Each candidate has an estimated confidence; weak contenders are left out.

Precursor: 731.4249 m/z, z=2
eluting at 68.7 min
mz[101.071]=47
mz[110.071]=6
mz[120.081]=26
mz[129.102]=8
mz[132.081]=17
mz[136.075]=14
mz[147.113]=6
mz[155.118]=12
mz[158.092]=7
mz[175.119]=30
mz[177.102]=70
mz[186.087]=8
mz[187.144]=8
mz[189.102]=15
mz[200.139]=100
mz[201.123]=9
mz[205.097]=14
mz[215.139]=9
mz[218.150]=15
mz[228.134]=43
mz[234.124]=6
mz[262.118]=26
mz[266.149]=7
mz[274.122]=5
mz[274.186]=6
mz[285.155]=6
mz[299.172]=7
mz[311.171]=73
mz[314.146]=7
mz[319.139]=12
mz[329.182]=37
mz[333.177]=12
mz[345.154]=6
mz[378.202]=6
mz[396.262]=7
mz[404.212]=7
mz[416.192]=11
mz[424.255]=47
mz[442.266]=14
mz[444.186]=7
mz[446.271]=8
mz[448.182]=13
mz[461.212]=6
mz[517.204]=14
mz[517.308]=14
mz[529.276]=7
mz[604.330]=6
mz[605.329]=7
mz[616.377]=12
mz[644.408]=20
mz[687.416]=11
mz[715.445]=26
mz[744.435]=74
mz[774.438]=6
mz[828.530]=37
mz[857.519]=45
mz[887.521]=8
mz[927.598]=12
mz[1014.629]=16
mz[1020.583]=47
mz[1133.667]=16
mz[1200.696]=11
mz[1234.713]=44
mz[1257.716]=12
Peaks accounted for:
- y1, 175.119
- y2, 274.186
- y4, 446.271
- y5, 517.308
- y6, 616.377
- y7, 687.416
- y8, 744.435
- y9, 857.519
- y10, 1020.583
- y11, 1133.667
- y12, 1234.713
- b2, 228.134
- b3, 329.182
- b4, 442.266
- b5, 605.329
- y1-NH3, 158.092
- b3-H2O, 311.171
- b4-H2O, 424.255
- a1, 101.071
- a2, 200.139
- int. TL-CO, 187.144
- int. VT, 201.123
- int. TL, 215.139
- int. GAVA, 299.172
- int. TLY, 378.202
- imm(Y), 136.075
Top hit: (cam)-AVTLYLGAVAATVR, probability 0.70

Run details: The sample comes from Escherichia coli. The protease used was trypsin. Spectra were recorded on Q Exactive using HCD fragmentation.